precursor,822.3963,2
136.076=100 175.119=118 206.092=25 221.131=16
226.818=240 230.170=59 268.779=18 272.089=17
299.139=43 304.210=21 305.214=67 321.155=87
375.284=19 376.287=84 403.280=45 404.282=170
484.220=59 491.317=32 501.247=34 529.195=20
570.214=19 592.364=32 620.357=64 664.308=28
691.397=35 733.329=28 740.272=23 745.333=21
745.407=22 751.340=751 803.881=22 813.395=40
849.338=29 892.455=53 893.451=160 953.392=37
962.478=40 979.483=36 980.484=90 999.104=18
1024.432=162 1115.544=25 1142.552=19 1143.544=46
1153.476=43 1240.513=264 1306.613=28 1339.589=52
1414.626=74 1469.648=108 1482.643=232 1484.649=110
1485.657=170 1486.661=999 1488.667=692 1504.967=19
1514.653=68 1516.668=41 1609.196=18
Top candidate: (tmtpro)-VSQ(deam)ASDSYYYR (0.99)
Mods: a TMTpro tag on the N-terminus and deamidation on Q3 | Molecular formula: C67[13C]7H107N15[15N]2O25 | Calculated monoisotopic mass: 1642.7800 Da | Precursor mass error: -1.2 ppm | Order not fixed by the main ion series: S5-D6
Interpreted peaks:
imm(Y)	136.076
y1	175.119
whole tag	305.214
y2-NH3	321.155
a1	376.287
b1	404.282
y3-NH3	484.220
b2	491.317
y3	501.247
int(DSYY)	529.195
a3	592.364
b3	620.357
y4	664.308
b4	691.397
y5-H2O	733.329
y5	751.340
p-H2O²⁺	813.395
y6-NH3	849.338
b6	893.451
y7	953.392
b7-H2O	962.478
b7	980.484
y8	1024.432
b8	1143.544
y9	1153.476
y10	1240.513
b9	1306.613

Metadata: The proteins had been digested by trypsin. Measured on Orbitrap Fusion Lumos.